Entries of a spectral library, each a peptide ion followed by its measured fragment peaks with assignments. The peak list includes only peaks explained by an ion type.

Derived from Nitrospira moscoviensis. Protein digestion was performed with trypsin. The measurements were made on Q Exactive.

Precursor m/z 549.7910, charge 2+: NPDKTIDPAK
84.0810[248] <imm(K-NH3)>
86.0966[226] <imm(L/I)>
87.0555[49] <a1>
129.1017[450] <y1-H2O>
130.0858[220] <y1-NH3>
141.1020[85] <internal PA-CO>
147.1120[517] <y1>
169.0964[156] <internal PA>
184.1073[109] <a2>
185.0918[52] <internal PD-CO>
195.0749[131] <b2-NH3>
212.1019[111] <b2>
213.0851[87] <internal PD>
218.1488[234] <y2>
244.1279[53] <internal DK>
297.1912[61] <y3-H2O>
309.1164[34] <b3-H2O>
310.1013[147] <b3-NH3>
315.2009[1000] <y3>
327.1282[74] <b3>
341.1808[73] <internal PDK>
430.2294[46] <y4>
438.1950[52] <b4-NH3>
458.2582[86] <internal DKTI>
483.7621[51] <y9-H2O^2>
492.7687[186] <y9^2>
539.2450[64] <b5-NH3>
543.3121[46] <y5>
556.2662[35] <b5>
644.3597[145] <y6>
652.3232[52] <b6-NH3>
670.3359[123] <internal PDKTID>
767.3499[40] <b7-NH3>
772.4463[86] <y7>
784.3755[71] <b7>
887.4659[72] <y8>
Estimated confidence: very strong

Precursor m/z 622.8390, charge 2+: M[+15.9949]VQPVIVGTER
86.0972[247] <imm(L/I)>
101.0716[457] <imm(Q)>
112.0879[40] <imm(R-NH3)>
158.0931[38] <y1-NH3>
175.1191[248] <y1>
183.1129[36] <b2-CH4SO>
219.1166[721] <a2>
247.1116[320] <b2>
304.1629[66] <y2>
310.2138[64] <internal PVI>
311.1724[334] <b3-CH4SO>
325.1876[39] <internal VQP>
375.1703[326] <b3>
409.2807[34] <internal PVIV>
445.2057[32] <y4-NH3>
462.2314[181] <y4>
490.7803[72] <y9-H2O^2>
561.3013[151] <y5>
674.3812[133] <y6>
773.4554[90] <y7>
870.5059[1000] <y8>
981.5372[103] <y9-NH3>
998.5637[170] <y9>
Estimated confidence: very strong